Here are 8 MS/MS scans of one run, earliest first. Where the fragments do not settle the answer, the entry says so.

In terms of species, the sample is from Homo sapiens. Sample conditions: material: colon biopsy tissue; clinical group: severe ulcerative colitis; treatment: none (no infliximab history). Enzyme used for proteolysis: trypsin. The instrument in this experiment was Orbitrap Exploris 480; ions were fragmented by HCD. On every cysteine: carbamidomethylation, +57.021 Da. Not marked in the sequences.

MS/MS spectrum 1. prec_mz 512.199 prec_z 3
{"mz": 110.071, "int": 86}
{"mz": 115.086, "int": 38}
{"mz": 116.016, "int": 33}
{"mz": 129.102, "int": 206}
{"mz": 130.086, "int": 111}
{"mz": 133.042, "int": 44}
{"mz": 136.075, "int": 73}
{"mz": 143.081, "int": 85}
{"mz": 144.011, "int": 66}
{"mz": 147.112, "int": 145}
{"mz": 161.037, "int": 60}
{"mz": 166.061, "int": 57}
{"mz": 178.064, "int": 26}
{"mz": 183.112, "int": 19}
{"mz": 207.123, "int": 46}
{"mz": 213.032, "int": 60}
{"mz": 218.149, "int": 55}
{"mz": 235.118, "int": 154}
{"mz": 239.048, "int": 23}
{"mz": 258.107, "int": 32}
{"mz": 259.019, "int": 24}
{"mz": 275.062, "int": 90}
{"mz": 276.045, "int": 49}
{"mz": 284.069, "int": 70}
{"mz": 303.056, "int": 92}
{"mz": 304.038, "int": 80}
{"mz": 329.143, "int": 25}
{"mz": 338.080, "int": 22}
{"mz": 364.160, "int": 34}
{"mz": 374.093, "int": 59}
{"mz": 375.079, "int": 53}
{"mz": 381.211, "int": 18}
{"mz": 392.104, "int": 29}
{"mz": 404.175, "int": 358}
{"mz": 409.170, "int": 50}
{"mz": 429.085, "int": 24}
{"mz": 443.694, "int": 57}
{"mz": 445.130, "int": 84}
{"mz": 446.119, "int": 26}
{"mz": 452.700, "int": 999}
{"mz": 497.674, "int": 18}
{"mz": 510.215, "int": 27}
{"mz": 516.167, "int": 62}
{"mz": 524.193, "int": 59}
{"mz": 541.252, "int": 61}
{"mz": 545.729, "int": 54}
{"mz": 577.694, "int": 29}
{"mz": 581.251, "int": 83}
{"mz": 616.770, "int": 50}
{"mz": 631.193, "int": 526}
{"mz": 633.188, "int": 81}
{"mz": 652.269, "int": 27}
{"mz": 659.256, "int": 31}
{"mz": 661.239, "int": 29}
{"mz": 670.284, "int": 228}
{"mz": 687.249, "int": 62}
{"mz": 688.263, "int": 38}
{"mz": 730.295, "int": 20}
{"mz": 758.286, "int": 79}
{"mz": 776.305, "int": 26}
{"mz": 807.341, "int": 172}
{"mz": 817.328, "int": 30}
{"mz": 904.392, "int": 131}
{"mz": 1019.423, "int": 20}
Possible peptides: no peptide assigned

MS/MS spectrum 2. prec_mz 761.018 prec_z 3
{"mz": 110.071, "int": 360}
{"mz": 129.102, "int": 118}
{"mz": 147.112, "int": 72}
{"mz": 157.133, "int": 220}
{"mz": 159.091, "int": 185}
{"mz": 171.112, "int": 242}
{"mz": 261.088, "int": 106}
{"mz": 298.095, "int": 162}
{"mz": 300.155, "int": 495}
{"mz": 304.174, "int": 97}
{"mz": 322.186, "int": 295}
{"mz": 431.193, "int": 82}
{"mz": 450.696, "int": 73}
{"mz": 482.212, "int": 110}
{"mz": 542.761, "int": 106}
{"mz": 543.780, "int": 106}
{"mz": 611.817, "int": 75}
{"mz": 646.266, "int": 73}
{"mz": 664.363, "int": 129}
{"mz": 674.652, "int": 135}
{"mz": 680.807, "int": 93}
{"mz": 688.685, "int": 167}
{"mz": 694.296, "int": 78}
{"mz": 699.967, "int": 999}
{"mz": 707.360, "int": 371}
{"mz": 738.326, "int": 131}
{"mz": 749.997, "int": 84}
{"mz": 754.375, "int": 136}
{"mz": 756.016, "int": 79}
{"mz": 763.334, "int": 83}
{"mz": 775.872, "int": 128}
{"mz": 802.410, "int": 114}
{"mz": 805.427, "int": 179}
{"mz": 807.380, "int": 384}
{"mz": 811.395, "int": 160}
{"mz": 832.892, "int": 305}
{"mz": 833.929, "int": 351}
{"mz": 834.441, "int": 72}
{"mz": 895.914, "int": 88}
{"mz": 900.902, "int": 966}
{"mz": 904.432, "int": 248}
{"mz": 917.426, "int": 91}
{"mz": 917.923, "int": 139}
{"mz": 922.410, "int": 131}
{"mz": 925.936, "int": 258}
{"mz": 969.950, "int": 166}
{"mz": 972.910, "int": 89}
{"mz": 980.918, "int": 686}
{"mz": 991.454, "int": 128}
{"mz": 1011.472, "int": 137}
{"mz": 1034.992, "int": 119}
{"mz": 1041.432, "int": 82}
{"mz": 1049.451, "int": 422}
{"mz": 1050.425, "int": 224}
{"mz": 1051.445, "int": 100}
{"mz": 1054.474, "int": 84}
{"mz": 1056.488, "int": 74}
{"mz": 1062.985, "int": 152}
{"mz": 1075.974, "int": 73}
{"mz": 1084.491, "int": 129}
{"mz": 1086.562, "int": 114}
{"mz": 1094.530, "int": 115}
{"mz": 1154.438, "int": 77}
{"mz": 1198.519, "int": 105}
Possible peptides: {"LGEMWNNTAADDK[Carbamyl]QPYEKK": "40%", "LGEMWNNTAADDKQPYEK[Carbamyl]K": "35%"}
Localization is not certain.
Assignments for the leading candidate:
129.102	y1-H2O
147.112	y1
159.091	imm(W)
171.112	b2
300.155	b3
431.193	b4
664.363	y5
775.872	y13++
832.892	y14++
917.426	y15-NH3++
917.923	y15-NH3++ isotope
925.936	y15++
991.454	y16++
1075.974	y18-NH3++
1084.491	y18++

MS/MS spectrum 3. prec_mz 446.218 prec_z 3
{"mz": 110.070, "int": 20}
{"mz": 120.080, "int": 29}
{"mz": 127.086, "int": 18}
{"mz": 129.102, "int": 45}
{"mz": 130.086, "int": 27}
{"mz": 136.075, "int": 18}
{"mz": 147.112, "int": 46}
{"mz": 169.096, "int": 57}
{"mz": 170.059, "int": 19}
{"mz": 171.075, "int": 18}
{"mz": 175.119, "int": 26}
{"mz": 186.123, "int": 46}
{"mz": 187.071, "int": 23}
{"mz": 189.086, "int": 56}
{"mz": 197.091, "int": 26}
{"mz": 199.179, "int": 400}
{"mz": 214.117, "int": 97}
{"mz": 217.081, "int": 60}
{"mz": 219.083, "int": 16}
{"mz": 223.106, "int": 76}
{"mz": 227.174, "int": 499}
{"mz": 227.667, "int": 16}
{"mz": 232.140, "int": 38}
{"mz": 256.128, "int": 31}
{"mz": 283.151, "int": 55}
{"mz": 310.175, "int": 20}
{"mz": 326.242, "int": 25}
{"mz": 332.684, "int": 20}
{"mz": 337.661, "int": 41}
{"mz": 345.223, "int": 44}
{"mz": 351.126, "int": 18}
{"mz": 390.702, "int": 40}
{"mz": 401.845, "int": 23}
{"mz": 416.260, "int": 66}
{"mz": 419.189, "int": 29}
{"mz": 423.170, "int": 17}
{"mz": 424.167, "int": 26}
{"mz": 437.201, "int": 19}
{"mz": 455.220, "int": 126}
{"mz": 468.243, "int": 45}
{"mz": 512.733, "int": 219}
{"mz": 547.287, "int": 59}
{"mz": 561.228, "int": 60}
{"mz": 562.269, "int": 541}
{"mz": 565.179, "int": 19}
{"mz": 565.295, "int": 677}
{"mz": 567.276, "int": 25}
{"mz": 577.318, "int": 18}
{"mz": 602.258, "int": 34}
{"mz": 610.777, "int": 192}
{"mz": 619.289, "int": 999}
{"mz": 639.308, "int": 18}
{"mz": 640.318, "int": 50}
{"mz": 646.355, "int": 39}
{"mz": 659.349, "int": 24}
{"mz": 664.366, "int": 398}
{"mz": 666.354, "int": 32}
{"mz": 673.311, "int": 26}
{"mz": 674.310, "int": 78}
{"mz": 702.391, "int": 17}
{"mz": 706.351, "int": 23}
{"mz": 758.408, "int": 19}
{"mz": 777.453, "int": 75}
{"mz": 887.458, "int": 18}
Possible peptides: {"VNVDEVGGEALGR and a sodium ion in place of a proton (+21.982 Da), position not fixed by the fragments": "90%"}
Taxon: Homo sapiens
Assignments:
175.119	y1
186.123	a2
197.091	b2-NH3
214.117	b2
232.140	y2
345.223	y3
390.702	y8++
416.260	y4
455.220	y9++
512.733	y10++
562.269	y11++
567.276	y5
610.777	y12-NH3++
619.289	y12++

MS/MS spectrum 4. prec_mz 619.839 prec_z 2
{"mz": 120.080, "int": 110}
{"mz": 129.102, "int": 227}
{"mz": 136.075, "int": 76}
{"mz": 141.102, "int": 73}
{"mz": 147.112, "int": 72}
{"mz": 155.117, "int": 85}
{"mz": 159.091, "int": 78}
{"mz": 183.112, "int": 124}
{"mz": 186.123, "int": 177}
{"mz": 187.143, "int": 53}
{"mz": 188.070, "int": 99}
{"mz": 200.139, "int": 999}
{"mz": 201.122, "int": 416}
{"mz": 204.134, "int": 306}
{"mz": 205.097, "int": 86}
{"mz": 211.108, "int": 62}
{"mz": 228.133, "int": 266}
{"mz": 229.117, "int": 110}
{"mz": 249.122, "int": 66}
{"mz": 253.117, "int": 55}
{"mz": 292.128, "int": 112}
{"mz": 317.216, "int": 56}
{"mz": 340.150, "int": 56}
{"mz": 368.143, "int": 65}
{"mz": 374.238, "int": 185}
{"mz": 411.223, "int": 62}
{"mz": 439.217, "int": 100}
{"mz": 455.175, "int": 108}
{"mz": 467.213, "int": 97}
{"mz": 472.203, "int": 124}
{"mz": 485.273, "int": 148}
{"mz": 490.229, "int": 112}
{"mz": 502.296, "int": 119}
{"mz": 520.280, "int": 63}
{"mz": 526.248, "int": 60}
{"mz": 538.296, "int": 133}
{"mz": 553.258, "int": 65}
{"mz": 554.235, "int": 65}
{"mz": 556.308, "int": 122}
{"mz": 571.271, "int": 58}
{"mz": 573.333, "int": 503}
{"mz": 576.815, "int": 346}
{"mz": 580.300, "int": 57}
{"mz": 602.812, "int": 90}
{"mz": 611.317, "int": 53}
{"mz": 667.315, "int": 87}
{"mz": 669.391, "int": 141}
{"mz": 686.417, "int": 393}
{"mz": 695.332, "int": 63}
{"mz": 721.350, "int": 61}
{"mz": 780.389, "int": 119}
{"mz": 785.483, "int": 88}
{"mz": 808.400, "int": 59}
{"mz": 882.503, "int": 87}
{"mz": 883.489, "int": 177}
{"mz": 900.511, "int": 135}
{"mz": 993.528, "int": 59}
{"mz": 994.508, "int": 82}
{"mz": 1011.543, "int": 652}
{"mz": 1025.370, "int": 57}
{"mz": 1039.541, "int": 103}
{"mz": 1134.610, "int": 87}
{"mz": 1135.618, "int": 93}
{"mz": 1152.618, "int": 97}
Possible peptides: {"NIE[Dehydrated]DVIAQGIGK": "55%", "NIED[Dehydrated]VIAQGIGK": "30%"}
Localization is not certain.
Taxon: Homo sapiens
Assignments for the leading candidate:
129.102	y1-H2O
147.112	y1
186.123	y2-H2O
200.139	a2
204.134	y2
211.108	b2-NH3
228.133	b2
317.216	y3
340.150	internal IE[Dehydrated]D
374.238	y4
439.217	internal IE[Dehydrated]DV
485.273	y5-NH3
502.296	y5
553.258	b5
556.308	y6-NH3
573.333	y6
669.391	y7-NH3
686.417	y7
785.483	y8
882.503	y9-H2O
883.489	y9-NH3
900.511	y9
993.528	y10-H2O
994.508	y10-NH3
1011.543	y10

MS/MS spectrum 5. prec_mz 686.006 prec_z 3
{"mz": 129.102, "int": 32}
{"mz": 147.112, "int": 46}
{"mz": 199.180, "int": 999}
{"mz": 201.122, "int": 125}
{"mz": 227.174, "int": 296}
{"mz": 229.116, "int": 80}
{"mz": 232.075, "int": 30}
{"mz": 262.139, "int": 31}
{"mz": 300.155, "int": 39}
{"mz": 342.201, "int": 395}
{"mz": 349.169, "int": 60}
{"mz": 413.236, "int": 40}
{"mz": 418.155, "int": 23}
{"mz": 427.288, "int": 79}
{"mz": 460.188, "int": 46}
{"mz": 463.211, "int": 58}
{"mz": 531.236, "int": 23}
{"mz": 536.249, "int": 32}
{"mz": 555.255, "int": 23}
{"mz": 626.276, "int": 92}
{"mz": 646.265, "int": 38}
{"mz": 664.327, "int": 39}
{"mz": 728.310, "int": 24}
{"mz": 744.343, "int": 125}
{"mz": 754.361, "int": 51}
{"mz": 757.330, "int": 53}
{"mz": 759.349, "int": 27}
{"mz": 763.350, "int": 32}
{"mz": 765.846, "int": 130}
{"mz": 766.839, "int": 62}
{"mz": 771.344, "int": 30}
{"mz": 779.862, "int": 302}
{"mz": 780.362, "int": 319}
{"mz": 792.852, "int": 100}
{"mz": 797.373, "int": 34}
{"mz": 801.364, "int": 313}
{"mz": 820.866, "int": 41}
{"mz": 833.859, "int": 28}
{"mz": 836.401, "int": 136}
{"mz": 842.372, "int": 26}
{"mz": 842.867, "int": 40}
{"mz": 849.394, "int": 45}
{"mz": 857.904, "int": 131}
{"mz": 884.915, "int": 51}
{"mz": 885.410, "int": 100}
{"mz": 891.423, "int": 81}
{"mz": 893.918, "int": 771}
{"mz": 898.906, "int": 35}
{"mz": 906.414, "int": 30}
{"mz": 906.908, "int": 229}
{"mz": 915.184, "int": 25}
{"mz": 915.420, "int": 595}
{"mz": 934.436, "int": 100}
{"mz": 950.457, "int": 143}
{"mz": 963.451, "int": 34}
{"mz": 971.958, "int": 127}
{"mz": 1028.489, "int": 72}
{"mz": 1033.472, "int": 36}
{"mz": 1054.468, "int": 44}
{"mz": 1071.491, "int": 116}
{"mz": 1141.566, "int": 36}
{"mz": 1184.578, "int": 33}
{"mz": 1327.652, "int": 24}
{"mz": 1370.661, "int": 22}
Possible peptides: {"LLDIACWIHHK[Carbamyl]YNSDK": "85%"}
PTMs: carbamylation on K11; Elemental formula: C92H138N26O26S; Taxon: Homo sapiens; Order not fixed by the main ion series: none
Assignments:
129.102	y1-H2O
147.112	y1
199.180	a2
201.122	internal LD-CO
227.174	b2
229.116	internal LD
232.075	internal AC
262.139	y2
300.155	internal DIA
342.201	b3
349.169	y3
413.236	internal LDIA
418.155	internal ACW
460.188	internal DIAC
463.211	y4
531.236	internal IACW
536.249	y8++
626.276	y5
757.330	y11-NH3++
765.846	y11++
792.852	y12-NH3++
797.373	y6
801.364	y12++
849.394	y13-NH3++
857.904	y13++
906.414	y14-H2O++
906.908	y14-NH3++
915.420	y14++
934.436	y7
963.451	y15-NH3++
971.958	y15++
1054.468	y8-NH3
1071.491	y8
1184.578	y9
1370.661	y10

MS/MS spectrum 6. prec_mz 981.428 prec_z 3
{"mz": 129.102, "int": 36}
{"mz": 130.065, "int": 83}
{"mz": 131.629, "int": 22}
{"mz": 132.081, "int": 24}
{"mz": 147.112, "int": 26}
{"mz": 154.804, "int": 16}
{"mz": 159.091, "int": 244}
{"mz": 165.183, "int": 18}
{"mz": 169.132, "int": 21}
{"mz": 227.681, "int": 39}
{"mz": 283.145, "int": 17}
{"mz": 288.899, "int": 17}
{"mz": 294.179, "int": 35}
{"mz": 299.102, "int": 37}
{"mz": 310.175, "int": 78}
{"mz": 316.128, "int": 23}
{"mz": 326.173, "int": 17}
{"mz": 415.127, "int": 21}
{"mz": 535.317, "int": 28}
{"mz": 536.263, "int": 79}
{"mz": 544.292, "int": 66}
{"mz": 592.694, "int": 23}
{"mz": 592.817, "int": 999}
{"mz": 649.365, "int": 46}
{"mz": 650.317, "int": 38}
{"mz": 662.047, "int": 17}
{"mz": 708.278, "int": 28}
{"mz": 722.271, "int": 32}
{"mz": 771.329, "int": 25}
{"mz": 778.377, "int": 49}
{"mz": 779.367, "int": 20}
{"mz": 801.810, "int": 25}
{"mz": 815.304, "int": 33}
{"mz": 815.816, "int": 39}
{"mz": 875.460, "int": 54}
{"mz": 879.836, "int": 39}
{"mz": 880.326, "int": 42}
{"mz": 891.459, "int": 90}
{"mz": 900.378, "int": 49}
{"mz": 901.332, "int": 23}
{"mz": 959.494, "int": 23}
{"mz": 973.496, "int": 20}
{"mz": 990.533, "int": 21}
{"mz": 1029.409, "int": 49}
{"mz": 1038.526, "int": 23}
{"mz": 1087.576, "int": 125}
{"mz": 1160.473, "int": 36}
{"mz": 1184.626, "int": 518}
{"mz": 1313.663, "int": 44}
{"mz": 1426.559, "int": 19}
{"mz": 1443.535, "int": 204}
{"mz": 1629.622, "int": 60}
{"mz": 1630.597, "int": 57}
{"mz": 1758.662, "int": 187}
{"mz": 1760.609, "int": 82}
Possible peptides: {"KPEDWDEEMD[Dehydrated]GEWEPPVIQNPEYK": "55%", "KPEDWDEEMDGE[Dehydrated]WEPPVIQNPEYK": "30%"}
Localization is not certain.
Taxon: Homo sapiens
Assignments for the leading candidate:
129.102	y1-H2O
147.112	y1
159.091	imm(W)
294.179	internal PPV
310.175	y2
316.128	internal EW
415.127	internal EMD[Dehydrated]G
536.263	y4
544.292	y9++
592.817	y10++
649.365	internal PPVIQN
650.317	y5
722.271	b12++
771.329	b6
778.377	y6
815.304	b13++
879.836	b14++
891.459	y7
900.378	b7
973.496	y8-NH3
990.533	y8
1029.409	b8
1087.576	y9
1160.473	b9
1184.626	y10
1313.663	y11
1443.535	b12
1629.622	b13
1758.662	b14

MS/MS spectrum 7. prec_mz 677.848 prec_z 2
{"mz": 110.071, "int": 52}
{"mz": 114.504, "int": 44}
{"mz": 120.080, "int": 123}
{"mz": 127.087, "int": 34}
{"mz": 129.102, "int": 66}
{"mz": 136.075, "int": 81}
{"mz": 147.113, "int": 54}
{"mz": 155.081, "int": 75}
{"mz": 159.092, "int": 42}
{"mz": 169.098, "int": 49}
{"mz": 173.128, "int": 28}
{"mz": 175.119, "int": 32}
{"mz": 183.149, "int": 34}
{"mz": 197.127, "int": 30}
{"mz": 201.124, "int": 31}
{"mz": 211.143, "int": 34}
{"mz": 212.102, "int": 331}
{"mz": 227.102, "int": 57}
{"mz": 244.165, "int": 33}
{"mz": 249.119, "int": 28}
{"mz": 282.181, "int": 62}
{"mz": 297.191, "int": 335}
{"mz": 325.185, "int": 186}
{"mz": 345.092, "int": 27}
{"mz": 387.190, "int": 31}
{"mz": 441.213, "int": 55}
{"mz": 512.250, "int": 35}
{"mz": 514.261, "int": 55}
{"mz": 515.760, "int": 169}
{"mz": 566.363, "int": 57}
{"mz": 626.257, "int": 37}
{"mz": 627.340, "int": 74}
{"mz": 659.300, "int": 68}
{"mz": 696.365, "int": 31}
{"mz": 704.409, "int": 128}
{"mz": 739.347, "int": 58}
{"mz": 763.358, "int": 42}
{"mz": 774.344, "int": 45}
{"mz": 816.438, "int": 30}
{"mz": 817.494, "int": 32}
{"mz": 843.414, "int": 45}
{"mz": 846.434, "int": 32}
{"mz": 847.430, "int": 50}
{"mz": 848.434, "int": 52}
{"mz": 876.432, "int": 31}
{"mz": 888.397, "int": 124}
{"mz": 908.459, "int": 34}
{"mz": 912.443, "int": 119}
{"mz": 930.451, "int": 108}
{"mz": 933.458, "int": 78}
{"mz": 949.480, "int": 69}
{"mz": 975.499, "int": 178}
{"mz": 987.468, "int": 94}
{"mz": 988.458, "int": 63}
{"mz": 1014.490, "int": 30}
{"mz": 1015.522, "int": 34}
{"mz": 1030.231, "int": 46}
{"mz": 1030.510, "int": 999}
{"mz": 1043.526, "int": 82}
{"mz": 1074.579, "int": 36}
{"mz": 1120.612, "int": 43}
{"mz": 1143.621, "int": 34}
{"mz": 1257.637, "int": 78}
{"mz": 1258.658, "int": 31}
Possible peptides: {"PGGLPGLCEWLR": "99%"}
PTMs: only the fixed ones; Elemental formula: C61H95N17O16S; Taxon: Homo sapiens; Order not fixed by the main ion series: C8-L11
Assignments:
127.087	a2
155.081	b2
159.092	imm(W)
175.119	y1
212.102	b3
297.191	a4
325.185	b4
515.760	y8++
763.358	y5
876.432	y6
933.458	y7
1030.510	y8
1257.637	y11

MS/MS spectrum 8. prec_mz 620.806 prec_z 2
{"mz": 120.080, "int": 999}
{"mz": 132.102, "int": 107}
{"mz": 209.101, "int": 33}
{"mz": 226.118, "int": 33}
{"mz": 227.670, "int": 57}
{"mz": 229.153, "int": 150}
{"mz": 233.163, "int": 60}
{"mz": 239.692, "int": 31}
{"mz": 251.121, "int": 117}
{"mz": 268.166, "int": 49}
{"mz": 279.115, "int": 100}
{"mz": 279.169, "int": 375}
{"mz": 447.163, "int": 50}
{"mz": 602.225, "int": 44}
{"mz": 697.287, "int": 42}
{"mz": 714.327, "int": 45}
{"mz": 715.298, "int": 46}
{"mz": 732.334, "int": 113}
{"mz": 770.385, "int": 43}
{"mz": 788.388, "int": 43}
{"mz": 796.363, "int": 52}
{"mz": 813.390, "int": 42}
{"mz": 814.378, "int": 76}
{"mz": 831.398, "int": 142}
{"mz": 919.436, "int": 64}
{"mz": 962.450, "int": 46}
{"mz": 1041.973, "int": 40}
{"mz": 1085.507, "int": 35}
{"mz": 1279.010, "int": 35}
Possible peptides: {"ATCK[Carbamyl]DLVMFI": "35%"}
Assignments:
120.080	imm(F)
132.102	y1
251.121	internal MF-CO
279.115	internal MF
279.169	y2
447.163	internal CK[Carbamyl]D
602.225	b5-NH3
714.327	b6-H2O
715.298	b6-NH3
732.334	b6
813.390	b7-H2O
814.378	b7-NH3
831.398	b7
962.450	b8